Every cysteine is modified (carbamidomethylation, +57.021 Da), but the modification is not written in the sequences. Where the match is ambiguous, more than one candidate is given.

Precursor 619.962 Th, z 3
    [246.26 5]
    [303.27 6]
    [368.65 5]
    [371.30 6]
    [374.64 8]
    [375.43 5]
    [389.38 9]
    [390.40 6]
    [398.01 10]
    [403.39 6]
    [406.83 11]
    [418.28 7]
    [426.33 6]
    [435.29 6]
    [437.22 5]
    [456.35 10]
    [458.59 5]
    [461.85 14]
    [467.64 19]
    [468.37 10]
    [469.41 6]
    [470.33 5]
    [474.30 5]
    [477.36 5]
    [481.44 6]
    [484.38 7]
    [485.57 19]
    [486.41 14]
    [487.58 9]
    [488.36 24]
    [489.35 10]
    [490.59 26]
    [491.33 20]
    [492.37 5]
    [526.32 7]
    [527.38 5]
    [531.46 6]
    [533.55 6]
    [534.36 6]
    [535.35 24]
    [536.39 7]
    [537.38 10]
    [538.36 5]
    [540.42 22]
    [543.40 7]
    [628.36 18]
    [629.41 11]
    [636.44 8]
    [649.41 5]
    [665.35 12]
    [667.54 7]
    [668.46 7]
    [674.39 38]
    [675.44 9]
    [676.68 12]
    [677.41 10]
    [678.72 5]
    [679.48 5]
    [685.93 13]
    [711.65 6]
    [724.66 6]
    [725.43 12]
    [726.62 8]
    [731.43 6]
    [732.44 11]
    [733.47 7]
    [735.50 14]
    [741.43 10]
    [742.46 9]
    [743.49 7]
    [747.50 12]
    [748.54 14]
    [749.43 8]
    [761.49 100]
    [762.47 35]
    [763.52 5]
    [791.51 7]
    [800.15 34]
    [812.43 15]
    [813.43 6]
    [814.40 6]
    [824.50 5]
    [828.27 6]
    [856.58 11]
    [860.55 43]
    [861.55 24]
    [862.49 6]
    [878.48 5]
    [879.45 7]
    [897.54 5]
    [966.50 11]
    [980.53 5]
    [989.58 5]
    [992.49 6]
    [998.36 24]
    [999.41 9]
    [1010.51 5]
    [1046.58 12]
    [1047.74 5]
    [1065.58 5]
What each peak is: 389.38 (y3 +EIK); 488.36 (y4 +V); 674.39 (y6 +SV); 761.49 (y7 +S); 860.55 (y8 +V); 989.58 (y9 +E); 1046.58 (y10 +G); 437.22 (b4); 665.35 (b6 +PM); 812.43 (b7 +M[Oxidation]); 406.83 (b7++); 435.29 (b8++ +G); 998.36 (b9 +E); 636.44 (b12++ +VSS); 685.93 (b13++ +V); 735.50 (b14++ +V); 800.15 (b15++ +E); 856.58 (b16++ +I); 371.30 (y3-H2O); 540.42 (b10-H2O++); 489.35 (y4 M+1); 675.44 (y6 M+1); 762.47 (y7 M+1); 813.43 (b7 M+1); 861.55 (y8 M+1); 999.41 (b9 M+1); 1047.74 (y10 M+1)
Suggested sequence: SPHDPMM[Oxidation]GEVSSVVEIK
Confidence: medium
Could also be: SPHDPM[Oxidation]MGEVSSVVEIK - very low
Protein match: Transcriptional regulator (B9G79_03850, A0A1Z3N5J7)
Residues: 189-205
Precursor neutral mass: 1856.864 Da

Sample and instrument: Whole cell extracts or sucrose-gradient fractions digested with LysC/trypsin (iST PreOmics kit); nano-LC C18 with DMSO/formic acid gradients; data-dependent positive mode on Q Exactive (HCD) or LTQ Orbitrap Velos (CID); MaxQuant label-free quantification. Sample conditions: organism: Bdellovibrio bacteriovorus; material: cells; extract: sucrose gradient top fraction (soluble cytosolic proteins); method: LTQ Orbitrap Velos, CID, 120 min stepped gradient. Protease used: trypsin. Acquired with CID fragmentation. Fragment m/z values are accurate only to about 0.5.